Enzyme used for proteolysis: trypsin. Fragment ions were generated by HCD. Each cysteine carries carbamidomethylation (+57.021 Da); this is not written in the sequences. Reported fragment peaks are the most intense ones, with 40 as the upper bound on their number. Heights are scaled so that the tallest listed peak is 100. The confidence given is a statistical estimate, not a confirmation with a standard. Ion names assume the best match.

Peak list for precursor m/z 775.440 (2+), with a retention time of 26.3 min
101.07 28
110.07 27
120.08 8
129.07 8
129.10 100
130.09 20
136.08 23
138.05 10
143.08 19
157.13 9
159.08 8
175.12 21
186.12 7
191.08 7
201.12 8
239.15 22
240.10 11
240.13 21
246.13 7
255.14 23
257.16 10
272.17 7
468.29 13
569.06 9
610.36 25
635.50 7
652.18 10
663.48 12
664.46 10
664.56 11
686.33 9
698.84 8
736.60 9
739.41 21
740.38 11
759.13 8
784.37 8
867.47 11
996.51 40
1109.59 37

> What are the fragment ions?
| m/z | ion |
|---|---|
| 175.12 | y1 +R |
| 272.17 | y2 +P |
| 468.29 | y4 +PV |
| 610.36 | y6 +AA |
| 739.41 | y7 +E |
| 867.47 | y8 +Q |
| 996.51 | y9 +E |
| 1109.59 | y10 +L |
| 255.14 | y2-NH3 |
| 157.13 | a2 |
| 240.13 | internal AAP |
| 101.07 | immonium Q |

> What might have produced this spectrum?
LAQKLEQEAAPVPR (confidence 0.99)

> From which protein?
Leucine-zipper-like transcriptional regulator 1 (LZTR1, Q8N653), residues 481 to 494.

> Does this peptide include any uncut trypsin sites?
The enzyme failed to cut after K4, giving a count of 1.